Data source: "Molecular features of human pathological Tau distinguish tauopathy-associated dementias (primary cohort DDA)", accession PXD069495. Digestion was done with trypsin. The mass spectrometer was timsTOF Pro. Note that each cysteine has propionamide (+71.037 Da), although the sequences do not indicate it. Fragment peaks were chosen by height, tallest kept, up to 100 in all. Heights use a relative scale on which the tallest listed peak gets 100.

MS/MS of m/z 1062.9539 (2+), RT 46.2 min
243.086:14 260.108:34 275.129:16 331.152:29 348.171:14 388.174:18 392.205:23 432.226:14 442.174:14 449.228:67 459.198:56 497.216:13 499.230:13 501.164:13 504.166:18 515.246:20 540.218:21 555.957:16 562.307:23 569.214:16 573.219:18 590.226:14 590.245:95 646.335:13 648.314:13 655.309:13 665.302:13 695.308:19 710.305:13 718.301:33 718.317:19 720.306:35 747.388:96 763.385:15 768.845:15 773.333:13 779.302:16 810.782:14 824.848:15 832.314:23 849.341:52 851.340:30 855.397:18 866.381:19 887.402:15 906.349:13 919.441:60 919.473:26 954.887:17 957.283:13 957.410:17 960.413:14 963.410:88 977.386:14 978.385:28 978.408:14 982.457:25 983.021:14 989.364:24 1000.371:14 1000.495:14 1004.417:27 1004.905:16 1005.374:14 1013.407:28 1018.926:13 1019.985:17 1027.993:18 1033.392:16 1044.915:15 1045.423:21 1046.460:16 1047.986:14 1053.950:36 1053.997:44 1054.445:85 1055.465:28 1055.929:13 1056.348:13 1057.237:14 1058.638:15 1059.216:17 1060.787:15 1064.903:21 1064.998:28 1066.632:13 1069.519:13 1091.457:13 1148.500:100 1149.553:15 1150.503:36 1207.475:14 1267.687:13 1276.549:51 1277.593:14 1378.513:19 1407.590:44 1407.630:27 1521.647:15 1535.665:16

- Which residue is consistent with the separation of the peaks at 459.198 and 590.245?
  The two peaks differ by 131.047; this matches methionine (M), residue mass 131.040.

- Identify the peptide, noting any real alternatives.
  AQMQMQMQGGDGDGGALGHHV (0.99)

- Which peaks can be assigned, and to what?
  260.108 internal QM, 392.205 y3, 442.174 b4-NH3, 449.228 y4, 459.198 b4, 562.307 y5, 573.219 b5-NH3, 590.245 b5, 695.308 y15-H2O(2+), 718.301 b6, 747.388 y8, 824.848 y17-H2O(2+), 832.314 b7-NH3, 849.341 b7, 919.441 y10, 954.887 y19-NH3(2+), 963.410 y19(2+), 977.386 b8, 1004.417 b20(2+), 1018.926 y20-NH3(2+), 1053.950 precursor-H2O(2+), 1054.445 precursor-NH3(2+), 1091.457 b10, 1148.500 y13, 1276.549 y14, 1378.513 b13, 1407.590 y15, 1535.665 y16

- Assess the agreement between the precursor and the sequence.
  The computed m/z is 1062.9540; the error is therefore -0.1 ppm.